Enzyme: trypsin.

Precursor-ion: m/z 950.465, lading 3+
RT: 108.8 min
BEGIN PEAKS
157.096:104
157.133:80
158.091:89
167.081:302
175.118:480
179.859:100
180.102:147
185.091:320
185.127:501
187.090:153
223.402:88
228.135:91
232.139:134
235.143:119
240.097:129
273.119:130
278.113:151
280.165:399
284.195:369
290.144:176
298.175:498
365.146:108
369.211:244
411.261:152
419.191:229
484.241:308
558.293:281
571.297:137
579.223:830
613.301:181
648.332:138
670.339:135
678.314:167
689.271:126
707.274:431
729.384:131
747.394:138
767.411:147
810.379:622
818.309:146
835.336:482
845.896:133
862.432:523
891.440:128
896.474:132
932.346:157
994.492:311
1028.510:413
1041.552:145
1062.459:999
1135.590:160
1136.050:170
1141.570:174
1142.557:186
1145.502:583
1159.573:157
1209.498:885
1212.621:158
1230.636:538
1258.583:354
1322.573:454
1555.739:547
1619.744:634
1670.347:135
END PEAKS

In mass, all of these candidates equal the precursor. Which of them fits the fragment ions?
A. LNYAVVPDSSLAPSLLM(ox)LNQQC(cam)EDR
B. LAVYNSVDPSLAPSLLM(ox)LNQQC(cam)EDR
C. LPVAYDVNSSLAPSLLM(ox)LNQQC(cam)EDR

Best fit: B

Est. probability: 99%
Fragment ions:
ion	m/z
y(8)	1062.459
y(9)	1209.498
y(4)	579.223
y(13)	1619.744
y(13)^2	810.379
y(9)-CH4SO	1145.502
y(13)-CH4SO	1555.739
b(12)	1230.636
b(8)	862.432
b(2)	185.127
PSL internal	298.175
y(6)	835.336
y(1)	175.118
y(10)	1322.573
y(5)	707.274
b(10)-H2O	1028.510
PSL-H2O internal	280.165
b(3)	284.195
y(10)-CH4SO	1258.583
PS internal	185.091
y(17)^2	994.492
PS-H2O internal	167.081
PSLLM(ox) internal	558.293
PSLA internal	369.211
y(3)	419.191
b(11)-NH3	1142.557
y(2)	290.144
b(11)-H2O	1141.570
y(20)-H2O^2	1136.050
b(12)-H2O	1212.621
y(7)-NH3	932.346
PSLL internal	411.261
YN internal	278.113
y(6)-NH3	818.309
b(6)	648.332
b(7)	747.394
y(14)^2	845.896
b(7)-H2O	729.384
y(2)-NH3	273.119
y(5)-H2O	689.271
YNS internal	365.146
PS-CO internal	157.096
LN internal	228.135
y(1)-NH3	158.091
a(2)	157.133